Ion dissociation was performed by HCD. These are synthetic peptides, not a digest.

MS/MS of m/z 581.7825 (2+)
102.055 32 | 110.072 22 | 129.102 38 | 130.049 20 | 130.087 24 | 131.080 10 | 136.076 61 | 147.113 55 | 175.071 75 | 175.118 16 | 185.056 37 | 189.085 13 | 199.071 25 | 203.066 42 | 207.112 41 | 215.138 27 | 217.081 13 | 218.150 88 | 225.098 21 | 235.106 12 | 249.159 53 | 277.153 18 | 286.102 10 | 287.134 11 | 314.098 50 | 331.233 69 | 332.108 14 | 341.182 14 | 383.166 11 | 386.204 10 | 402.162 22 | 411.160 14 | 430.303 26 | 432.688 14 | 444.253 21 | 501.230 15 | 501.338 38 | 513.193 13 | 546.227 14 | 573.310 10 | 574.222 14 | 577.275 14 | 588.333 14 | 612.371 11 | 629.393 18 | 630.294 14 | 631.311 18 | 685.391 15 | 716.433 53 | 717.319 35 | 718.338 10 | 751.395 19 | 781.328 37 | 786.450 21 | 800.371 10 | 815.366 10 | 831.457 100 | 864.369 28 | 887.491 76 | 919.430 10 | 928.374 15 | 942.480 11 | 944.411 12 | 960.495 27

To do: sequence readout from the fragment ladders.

Precursor (2+) at m/z 581.7825: neutral mass 1161.550 Da.

y ions in order from the C-terminus, measured from water plus a proton (19.018):
y1 147.113: +128.095 = K
y2 218.150: +71.037 = A
y3 331.233: +113.083 = L/I
y4 430.303: +99.070 = V
y5 501.338: +71.035 = A
y6 629.393: +128.055 = Q
y7 716.433: +87.040 = S
y8 831.457: +115.024 = D
y9 960.495: +129.038 = E
The last y ion falls 202.06 short of MH+, which corresponds to possibly A + M, or D + S (order not shown)

b ions read from the N-terminal end; the starting point is a proton (1.007):
b2 203.066: +202.059 = possibly A + M, or D + S (order not shown)
b3 332.108: +129.042 = E

Sequence with mass gaps: [gap 202.059]EDSQAVLAK. Leu and Ile weigh the same, so both are written L.

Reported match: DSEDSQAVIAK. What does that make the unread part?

DS accounts for the 202.059 gap (calc. 202.059).
Its calculated mass is 1161.551 Da, and the precursor gives 1161.550.

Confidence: high
Matched peaks:
  102.055 immonium E
  129.102 y1-H2O+
  130.087 y1-NH3+
  147.113 y1+
  175.071 a2+
  185.056 b2-H2O+
  189.085 SE-CO internal
  199.071 SE-H2O internal
  203.066 b2+
  217.081 SE internal
  218.150 y2+
  287.134 SQA internal
  314.098 b3-H2O+
  331.233 y3+
  332.108 b3+
  386.204 SQAV internal
  402.162 DSQA internal
  430.303 y4+
  501.338 y5+
  612.371 y6-NH3+
  629.393 y6+
  716.433 y7+
  831.457 y8+
  942.480 y9-H2O+
  960.495 y9+